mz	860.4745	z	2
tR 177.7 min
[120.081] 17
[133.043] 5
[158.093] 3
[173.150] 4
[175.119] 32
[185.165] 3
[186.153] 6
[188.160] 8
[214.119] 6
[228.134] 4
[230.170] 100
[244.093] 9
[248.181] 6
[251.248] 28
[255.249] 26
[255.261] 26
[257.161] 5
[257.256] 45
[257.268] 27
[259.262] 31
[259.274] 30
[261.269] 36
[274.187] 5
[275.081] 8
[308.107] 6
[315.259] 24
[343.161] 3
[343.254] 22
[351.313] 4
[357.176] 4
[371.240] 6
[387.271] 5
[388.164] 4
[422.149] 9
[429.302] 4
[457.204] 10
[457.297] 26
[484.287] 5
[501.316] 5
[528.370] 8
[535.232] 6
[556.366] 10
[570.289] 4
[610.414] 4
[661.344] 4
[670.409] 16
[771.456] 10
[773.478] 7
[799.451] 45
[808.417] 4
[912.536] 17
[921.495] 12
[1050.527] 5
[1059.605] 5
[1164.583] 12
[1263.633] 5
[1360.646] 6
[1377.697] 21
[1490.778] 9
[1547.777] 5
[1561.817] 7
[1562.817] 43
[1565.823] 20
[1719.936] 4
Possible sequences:
#1 [TMT6plex]-INVNEIFC[Carbamidomethyl]NLVR: 0.99
Calculated mass: 1718.9341 Da; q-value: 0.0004; Protein match: small monomeric GTPase (MGAL_10B039027, A0A8B6HJD2); Position in protein: 167-178; Taxon: Mytilus galloprovincialis; Residues whose order the peaks leave open: none
Identified fragments: 175.119: y1, 274.187: y2, 387.271: y3, 501.316: y4, 661.344: y5, 808.417: y6, 921.495: y7, 1164.583: y9, 1377.697: y11, 343.254: b1, 457.297: b2, 556.366: b3, 670.409: b4, 799.451: b5, 912.536: b6, 1059.605: b7, 158.093: y1-NH3, 257.161: y2-NH3, 484.287: y4-NH3, 315.259: a1, 429.302: a2, 528.370: a3, 771.456: a5, 1719.936: prec, 343.161: internal VNE, 357.176: internal NEI, 388.164: internal C[Carbamidomethyl]NL, 422.149: internal FC[Carbamidomethyl]N, 457.204: internal NVNE, 535.232: internal IFC[Carbamidomethyl]N, 120.081: imm. F, 133.043: imm. C(cam), 230.170: cleaved tag

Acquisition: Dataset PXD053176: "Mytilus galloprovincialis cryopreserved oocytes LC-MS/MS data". The biological source of the sample is Mytilus galloprovincialis. The sample: material: oocytes; multiplexed conditions: seawater control, DMSO 1.5 M, ethylene glycol 1.5 M, each cryoprotectant with flash freezing or monitored slow freezing; fraction: 8. Digestion protease: trypsin. Spectra were acquired on LTQ Orbitrap Elite.